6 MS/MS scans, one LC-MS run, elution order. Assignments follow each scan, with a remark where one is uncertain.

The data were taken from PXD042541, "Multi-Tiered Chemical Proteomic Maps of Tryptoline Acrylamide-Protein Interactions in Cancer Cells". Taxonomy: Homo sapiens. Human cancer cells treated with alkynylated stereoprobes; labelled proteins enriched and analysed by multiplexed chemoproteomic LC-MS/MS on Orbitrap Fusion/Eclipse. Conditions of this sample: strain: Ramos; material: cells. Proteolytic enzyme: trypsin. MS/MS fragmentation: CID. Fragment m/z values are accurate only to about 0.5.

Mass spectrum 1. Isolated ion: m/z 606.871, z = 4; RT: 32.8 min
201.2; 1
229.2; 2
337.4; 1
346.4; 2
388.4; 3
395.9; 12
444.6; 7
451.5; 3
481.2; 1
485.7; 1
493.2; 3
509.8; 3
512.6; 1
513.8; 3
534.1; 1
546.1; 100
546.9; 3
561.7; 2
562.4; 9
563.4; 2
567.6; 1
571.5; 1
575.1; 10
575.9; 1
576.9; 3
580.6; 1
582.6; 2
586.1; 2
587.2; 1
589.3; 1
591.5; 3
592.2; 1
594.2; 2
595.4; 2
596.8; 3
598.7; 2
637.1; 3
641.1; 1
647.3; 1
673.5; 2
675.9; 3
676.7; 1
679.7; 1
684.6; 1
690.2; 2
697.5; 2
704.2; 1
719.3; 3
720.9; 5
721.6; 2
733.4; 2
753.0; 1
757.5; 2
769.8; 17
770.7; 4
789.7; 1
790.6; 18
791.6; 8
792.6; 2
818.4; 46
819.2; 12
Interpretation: VEEK(tmtpro)PPPAPSIATK(tmtpro)PVR [85%]; alternatively none of these [15%]
PTMs: a TMTpro tag on K4 and a TMTpro tag on K14; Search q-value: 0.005; Protein's organism: Homo sapiens; Neutral mass: 2423.455 Da
Peak annotations: 229.2 b2, 395.9 b4++, 546.1 y13+++, 576.9 b8++, 637.1 y9++, 720.9 y11++, 769.8 y12++, 790.6 b4, 791.6 b4 isotope, 818.4 y13++

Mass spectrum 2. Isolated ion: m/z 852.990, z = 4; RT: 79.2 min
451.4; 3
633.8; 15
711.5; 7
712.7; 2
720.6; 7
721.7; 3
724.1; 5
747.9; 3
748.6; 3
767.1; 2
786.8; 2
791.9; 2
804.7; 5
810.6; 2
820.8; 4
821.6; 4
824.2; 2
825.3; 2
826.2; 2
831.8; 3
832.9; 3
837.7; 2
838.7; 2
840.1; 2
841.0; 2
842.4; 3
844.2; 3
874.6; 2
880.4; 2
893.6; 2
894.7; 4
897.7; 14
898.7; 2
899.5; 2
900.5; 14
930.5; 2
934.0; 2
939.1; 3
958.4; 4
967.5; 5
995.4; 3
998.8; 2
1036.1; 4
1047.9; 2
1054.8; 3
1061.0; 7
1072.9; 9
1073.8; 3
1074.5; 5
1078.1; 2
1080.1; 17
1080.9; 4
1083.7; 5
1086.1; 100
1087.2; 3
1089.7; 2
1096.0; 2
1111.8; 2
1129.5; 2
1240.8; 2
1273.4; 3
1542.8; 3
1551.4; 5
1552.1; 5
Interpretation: YK(tmtpro)DGTELELK(tmtpro)ENDIK(tmtpro)PLTSFR [99%]
PTMs: a TMTpro tag on K2, a TMTpro tag on K10 and a TMTpro tag on K15; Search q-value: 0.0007; Protein's organism: Homo sapiens; Neutral mass: 3407.931 Da
Peak annotations: 633.8 y8++, 711.5 b3, 712.7 b3 isotope, 720.6 y6, 721.7 y6 isotope, 747.9 y10++, 893.6 b10++, 900.5 y18+++, 1072.9 b13++, 1111.8 b7

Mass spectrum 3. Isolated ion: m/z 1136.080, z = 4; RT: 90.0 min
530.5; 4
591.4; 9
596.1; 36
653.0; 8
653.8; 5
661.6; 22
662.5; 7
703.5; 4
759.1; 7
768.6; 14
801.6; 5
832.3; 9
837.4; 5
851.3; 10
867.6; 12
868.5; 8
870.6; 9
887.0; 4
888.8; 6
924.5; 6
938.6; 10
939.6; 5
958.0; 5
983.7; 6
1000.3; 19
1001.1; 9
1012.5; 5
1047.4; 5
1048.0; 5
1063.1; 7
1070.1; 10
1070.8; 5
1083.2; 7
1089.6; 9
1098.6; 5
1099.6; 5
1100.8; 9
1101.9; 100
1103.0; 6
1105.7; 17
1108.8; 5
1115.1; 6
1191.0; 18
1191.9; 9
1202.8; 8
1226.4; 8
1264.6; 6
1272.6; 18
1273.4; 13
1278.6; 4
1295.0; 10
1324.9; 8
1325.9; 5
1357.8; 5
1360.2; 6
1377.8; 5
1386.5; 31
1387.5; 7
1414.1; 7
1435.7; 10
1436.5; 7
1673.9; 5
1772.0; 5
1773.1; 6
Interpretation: (tmtpro)-N(deam)GQYVAC(cam)GSNC(cam)GVVNIYNQDSC(cam)LQETNPK(tmtpro)PIK(tmtpro) [90%]; alternatively (tmtpro)-NGQ(deam)YVAC(cam)GSNC(cam)GVVNIYNQDSC(cam)LQETNPK(tmtpro)PIK(tmtpro) [5%]
Localization is not certain.
PTMs: a TMTpro tag on the N-terminus, deamidation on N1, carbamidomethylation on C7, carbamidomethylation on C11, carbamidomethylation on C22, a TMTpro tag on K29 and a TMTpro tag on K32; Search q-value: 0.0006; Protein's organism: Homo sapiens; Neutral mass: 4540.291 Da
Peak annotations under the best match: 596.1 y5++, 653.0 y6++, 661.6 y3, 662.5 y3 isotope, 703.5 y7++, 832.3 y9++, 867.6 b5, 868.5 b5 isotope, 888.8 y10++, 938.6 b6, 939.6 b6 isotope, 1000.3 b16++, 1098.6 b7, 1100.8 y23+++, 1191.0 y5 or y15++, 1202.8 b19++, 1272.6 y16++, 1435.7 y19++, 1772.0 b14, 1773.1 b14 isotope

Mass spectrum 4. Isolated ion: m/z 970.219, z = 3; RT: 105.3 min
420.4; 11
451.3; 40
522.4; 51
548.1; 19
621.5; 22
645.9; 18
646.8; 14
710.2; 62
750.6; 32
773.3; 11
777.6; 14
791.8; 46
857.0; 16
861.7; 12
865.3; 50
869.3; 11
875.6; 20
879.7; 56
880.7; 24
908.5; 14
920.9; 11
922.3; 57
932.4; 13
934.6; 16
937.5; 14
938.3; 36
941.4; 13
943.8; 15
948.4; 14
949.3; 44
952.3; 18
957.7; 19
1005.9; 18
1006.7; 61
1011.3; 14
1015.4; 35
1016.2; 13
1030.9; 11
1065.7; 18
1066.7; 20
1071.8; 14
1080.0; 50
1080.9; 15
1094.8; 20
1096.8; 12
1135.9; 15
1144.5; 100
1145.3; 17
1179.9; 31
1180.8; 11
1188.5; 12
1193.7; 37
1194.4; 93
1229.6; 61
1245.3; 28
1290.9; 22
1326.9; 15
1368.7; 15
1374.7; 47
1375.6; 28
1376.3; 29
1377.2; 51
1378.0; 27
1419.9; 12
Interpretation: (tmtpro)-DIK(tmtpro)EPVQ(deam)YFNSVEEVAK(tmtpro) [65%]; alternatively (tmtpro)-DIK(tmtpro)EPVQYFN(deam)SVEEVAK(tmtpro) [15%]; alternatively (tmtpro)-DIK(tmtpro)EPVQYFNSVEEVAK(tmtpro) isolated at M+1 [5%]
A deamidated peptide is hard to tell from a heavier isotope of the unmodified one.
Protein's organism: Homo sapiens; Neutral mass: 2907.635 Da
Peak annotations under the best match: 420.4 b1, 451.3 y1, 522.4 y2, 548.1 b4++, 621.5 y3, 645.9 b6++, 750.6 y4, 791.8 b8++, 879.7 y5, 880.7 y5 isotope, 1006.7 b12-H2O++, 1015.4 b12++, 1065.7 y7, 1080.0 b13++, 1094.8 b4, 1135.9 b14-H2O++, 1144.5 b14++, 1179.9 y8 or y15-H2O++, 1194.4 b15++, 1229.6 b16++, 1245.3 y16++, 1290.9 b6, 1326.9 y9, 1419.9 b7

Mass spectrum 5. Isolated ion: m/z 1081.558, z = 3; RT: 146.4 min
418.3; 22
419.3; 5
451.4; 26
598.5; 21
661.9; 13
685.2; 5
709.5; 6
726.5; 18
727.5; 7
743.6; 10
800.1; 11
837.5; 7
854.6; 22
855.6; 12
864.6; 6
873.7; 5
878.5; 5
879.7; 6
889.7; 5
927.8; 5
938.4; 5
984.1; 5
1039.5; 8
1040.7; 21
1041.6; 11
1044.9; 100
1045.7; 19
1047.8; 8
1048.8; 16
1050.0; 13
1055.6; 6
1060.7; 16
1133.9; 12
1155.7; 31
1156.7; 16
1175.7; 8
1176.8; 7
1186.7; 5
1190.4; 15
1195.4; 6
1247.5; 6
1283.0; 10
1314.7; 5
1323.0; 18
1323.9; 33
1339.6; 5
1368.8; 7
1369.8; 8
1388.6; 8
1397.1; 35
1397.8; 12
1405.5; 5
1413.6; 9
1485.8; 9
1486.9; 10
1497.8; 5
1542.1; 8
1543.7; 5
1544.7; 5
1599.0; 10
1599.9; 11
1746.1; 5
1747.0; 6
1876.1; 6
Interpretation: (tmtpro)-LPSTGEGTQFYLFENVDN(deam)AQQFK(tmtpro) [55%]; alternatively (tmtpro)-LPSTGEGTQFYLFENVDNAQ(deam)QFK(tmtpro) [25%]; alternatively (tmtpro)-LPSTGEGTQFYLFENVDNAQQ(deam)FK(tmtpro) [10%]
Localization is not certain.
Protein's organism: Homo sapiens; Neutral mass: 3241.652 Da
Peak annotations under the best match: 418.3 b1, 419.3 b1 isotope, 451.4 y1, 598.5 y2, 661.9 b10++, 685.2 y9++, 709.5 y3-NH3, 726.5 y3, 727.5 y3 isotope, 743.6 b11++, 800.1 b12++, 837.5 y4-NH3, 854.6 y4, 855.6 y4 isotope, 864.6 b13-H2O++, 873.7 b13++, 879.7 y12++, 889.7 b6, 1040.7 y6, 1041.6 y6 isotope, 1044.9 b16++, 1047.8 b8, 1155.7 y7, 1156.7 y7 isotope, 1175.7 b9, 1176.8 b9 isotope, 1195.4 b19++, 1323.0 b21++, 1368.8 y9, 1397.1 b22++, 1413.6 y22++, 1485.8 b11, 1486.9 b11 isotope, 1497.8 y10, 1599.0 b12, 1599.9 b12 isotope, 1746.1 b13, 1747.0 b13 isotope

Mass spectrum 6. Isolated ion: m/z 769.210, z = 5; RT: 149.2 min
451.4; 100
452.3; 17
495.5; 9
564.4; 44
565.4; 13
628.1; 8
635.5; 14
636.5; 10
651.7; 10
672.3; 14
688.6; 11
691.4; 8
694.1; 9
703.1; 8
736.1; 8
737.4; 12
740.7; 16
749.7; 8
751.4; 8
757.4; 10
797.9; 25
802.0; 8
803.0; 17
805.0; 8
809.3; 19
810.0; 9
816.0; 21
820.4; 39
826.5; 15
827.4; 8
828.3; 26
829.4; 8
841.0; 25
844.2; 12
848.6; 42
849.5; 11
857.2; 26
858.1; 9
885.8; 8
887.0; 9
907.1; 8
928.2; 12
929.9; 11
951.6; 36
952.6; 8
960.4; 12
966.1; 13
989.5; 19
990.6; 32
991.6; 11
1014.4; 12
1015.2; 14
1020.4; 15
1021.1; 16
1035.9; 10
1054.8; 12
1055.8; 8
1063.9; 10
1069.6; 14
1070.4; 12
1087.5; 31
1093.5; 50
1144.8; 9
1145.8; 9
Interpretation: (tmtpro)-YENDYPSVILRDPLQTDTLQNDYFAIK(tmtpro) isolated at M+2 [70%]; alternatively (tmtpro)-YEN(deam)DYPSVILRDPLQTDTLQNDYFAIK(tmtpro) isolated at M+1 [10%]; alternatively none of these [20%]
A deamidated peptide is hard to tell from a heavier isotope of the unmodified one.
Protein's organism: Homo sapiens; Neutral mass: 3841.014 Da (M+2 peak)
Peak annotations under the best match: 451.4 y1, 452.3 y1 isotope, 564.4 y2, 565.4 y2 isotope, 635.5 y3, 826.5 b4, 827.4 b4 isotope, 885.8 b12++, 951.6 y22+++, 989.5 b5, 990.6 b14++, 1054.8 b15++, 1069.6 b6-NH3, 1070.4 b6-NH3 isotope, 1093.5 y16++